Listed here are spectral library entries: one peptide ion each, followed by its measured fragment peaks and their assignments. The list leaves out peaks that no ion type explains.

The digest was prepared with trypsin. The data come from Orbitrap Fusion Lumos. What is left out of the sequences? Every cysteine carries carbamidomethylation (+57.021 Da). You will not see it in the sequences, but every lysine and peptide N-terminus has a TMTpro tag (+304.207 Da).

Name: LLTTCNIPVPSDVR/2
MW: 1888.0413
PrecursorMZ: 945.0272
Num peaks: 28
175.119 11 y1+
274.187 100 y2+
300.118 4 int PSD
305.214 10 whole tag
390.303 14 a1+
399.188 5 int VPSD
418.298 48 b1+
531.382 25 b2+
556.271 13 y5-NH3+
573.298 25 y5+
632.429 15 b3+
733.477 8 b4+
752.391 5 y7-NH3+
769.419 44 y7+
882.505 8 y8+
893.508 8 b5+
936.021 8 prec-H2O++
996.548 7 y9+
1007.549 33 b6+
1092.641 8 a7+
1120.634 39 b7+
1156.576 10 y10+
1257.621 13 y11+
1316.755 13 b9+
1358.669 25 y12+
1454.735 6 y13-NH3+
1471.753 31 y13+
1615.865 6 b12+
Certainty: very strong

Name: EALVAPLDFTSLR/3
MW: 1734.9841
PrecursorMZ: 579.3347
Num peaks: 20
175.118 6 y1+
183.149 14 int PL-CO
211.143 4 int PL
305.213 5 whole tag
326.170 13 int PLD
375.234 3 y3+
434.257 15 b1+
474.759 10 y8++
476.281 8 y4+
477.298 5 a2+
505.293 52 b2+
590.384 10 a3+
618.377 100 b3+
623.349 31 y5+
717.451 45 b4+
738.375 40 y6+
788.482 16 b5+
851.459 20 y7+
948.512 41 y8+
1019.550 7 y9+
Certainty: very strong

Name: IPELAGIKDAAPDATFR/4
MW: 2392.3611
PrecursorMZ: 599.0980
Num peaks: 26
175.118 5 y1+
227.102 4 int PE
305.213 15 whole tag
353.678 13 y6++
390.303 12 a1+
418.297 77 b1+
423.234 4 y3+
494.270 36 y4+
548.335 20 int KD
603.414 10 int GIK
609.298 13 y5+
616.396 5 a3+
619.371 9 int KDA
644.392 100 b3+
661.418 5 int IKD
698.378 20 y10++
706.349 54 y6+
718.440 20 int GIKD
757.476 26 b4+
777.387 19 y7+
783.432 18 y12++
818.949 10 y13++
828.513 6 b5+
848.423 16 y8+
885.534 27 b6+
963.449 12 y9+
Certainty: very strong

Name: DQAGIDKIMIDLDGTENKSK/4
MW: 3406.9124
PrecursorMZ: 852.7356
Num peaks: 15
305.216 17 whole tag
420.242 51 b1+
451.322 36 y1+
538.354 33 y2+
542.855 27 y4++
619.339 18 b3+
668.892 47 b7++
686.408 100 y7++
725.433 55 b8++
789.443 16 b5+
790.956 43 b9++
904.474 47 b6+
905.012 50 b11++
961.542 20 b12++
980.041 26 y12++
Certainty: very strong

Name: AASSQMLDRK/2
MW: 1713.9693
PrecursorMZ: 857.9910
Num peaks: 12
305.216 22 whole tag
376.252 46 b1+
447.288 20 b2+
451.317 23 y1+
534.322 16 b3+
607.420 81 y2+
848.981 29 prec-H2O++
849.479 100 prec-NH3++
1108.562 55 b8+
1264.657 16 b9+
1268.694 29 y8+
1339.730 29 y9+
Certainty: very strong